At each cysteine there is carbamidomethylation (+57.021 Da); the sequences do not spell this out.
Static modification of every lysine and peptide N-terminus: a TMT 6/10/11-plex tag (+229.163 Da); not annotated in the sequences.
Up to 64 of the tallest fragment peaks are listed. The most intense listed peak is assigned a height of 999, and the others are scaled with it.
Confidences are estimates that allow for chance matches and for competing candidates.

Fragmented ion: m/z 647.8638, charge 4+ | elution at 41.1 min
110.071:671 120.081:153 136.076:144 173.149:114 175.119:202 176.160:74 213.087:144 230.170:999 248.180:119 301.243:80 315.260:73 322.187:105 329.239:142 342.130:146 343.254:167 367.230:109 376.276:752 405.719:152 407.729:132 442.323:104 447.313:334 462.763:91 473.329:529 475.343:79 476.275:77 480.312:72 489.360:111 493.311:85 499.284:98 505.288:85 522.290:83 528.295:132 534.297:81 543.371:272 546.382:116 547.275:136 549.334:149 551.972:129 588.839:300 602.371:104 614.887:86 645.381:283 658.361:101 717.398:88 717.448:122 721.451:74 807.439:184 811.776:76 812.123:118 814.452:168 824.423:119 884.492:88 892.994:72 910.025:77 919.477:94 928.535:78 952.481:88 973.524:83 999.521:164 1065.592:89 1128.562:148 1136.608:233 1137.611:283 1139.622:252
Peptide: KEMISELHSSAAEGNVAK (very strong)
Molecular formula: C103[13C]12H193N26[15N]3O35S
Theoretical neutral mass: 2587.4248 Da
Precursor error: +0.5 ppm
Share of listed intensity explained: 35%
Backbone bonds with an ion: 9 of 17
Neutral mass: 2587.426 Da
Order taken from the database: K1-E6, A11-E13, G14-N15
Fragment matches: 230.170: tag ion, 376.276: y1, 110.071: immonium H, 447.313: y2, 588.839: b6²⁺, 645.381: b7²⁺, 717.448: y5, 546.382: y3, 505.288: b9³⁺, 534.297: b10³⁺, 476.275: b8³⁺

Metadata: Origin (species): Mus musculus. Sample details: strain: C57BL/6N; sex: male and female mixed in TMT set. Digested with trypsin. Tandem mass spectra were obtained on Orbitrap Exploris 240 by means of HCD fragmentation.